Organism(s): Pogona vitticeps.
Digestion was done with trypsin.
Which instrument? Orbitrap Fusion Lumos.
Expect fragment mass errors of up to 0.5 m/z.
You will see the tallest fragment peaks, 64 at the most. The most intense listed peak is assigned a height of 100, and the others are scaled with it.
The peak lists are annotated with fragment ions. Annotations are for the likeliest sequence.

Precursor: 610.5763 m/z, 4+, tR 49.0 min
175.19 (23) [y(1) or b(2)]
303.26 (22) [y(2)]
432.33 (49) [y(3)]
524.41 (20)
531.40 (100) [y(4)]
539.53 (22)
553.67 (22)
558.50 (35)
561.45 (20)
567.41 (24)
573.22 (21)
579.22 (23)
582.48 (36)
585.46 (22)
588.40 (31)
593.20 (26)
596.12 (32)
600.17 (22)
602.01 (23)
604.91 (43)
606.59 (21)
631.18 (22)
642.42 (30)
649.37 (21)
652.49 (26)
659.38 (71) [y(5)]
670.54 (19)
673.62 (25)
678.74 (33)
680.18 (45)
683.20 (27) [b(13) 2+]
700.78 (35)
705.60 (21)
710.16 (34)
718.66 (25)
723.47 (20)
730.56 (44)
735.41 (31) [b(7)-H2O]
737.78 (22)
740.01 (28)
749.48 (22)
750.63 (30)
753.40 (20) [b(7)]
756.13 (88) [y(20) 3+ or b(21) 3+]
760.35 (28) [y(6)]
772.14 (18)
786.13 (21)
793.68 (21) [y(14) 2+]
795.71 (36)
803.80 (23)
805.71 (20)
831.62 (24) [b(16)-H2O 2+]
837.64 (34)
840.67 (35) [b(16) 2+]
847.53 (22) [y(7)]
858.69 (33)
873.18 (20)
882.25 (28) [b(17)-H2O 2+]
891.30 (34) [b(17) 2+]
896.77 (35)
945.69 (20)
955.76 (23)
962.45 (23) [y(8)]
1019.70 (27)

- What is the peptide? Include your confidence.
  SSPTDKHTLVKGIIDSTQVEQR, near certain, 99%

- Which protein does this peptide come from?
  Calcium-transporting ATPase (ATP2B2, A0ABM5FKB8), residues 804 to 825.

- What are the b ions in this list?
  b7, b13, b16 and b17.

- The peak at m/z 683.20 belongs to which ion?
  Identity of m/z 683.20: b(13) 2+ - the first 13 residues (SSPTDKHTLVKGI), charge 2+.